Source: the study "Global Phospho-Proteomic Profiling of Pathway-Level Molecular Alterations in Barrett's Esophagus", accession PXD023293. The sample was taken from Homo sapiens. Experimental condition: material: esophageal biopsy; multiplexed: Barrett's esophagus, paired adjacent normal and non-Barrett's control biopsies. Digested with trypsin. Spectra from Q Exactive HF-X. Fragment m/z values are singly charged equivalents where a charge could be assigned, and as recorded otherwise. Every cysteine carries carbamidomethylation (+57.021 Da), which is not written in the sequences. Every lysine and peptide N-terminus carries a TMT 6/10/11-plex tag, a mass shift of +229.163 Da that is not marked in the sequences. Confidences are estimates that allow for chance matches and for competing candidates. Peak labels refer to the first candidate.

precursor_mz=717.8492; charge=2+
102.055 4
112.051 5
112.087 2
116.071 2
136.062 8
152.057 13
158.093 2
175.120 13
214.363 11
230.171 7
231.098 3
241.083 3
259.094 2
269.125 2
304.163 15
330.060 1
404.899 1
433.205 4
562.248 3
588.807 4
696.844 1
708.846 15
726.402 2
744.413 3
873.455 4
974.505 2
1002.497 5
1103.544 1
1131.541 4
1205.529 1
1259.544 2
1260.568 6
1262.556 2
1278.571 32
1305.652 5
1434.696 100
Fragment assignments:
- 102.06: Imm-E
- 112.09: Imm-R-NH3
- 158.09: y1-NH3
- 175.12: y1
- 230.17: whole tag
- 304.16: y2
- 433.21: y3
- 562.25: y4
- 708.85: precursor-H2O^2
- 873.46: b6
- 974.51: a7
- 1002.50: b7
- 1103.54: a8
- 1131.54: b8
- 1434.70: precursor
Likeliest peptide: SGELEQEEER (85%)
Precursor error: +0.1 ppm; Bonds covered: 4 of 9; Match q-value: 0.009; Protein match: Chromogranin-A (CHGA, P10645); Protein's organism: Homo sapiens; Precursor neutral mass: 1433.684 Da; Order not fixed by the main ion series: S1-Q6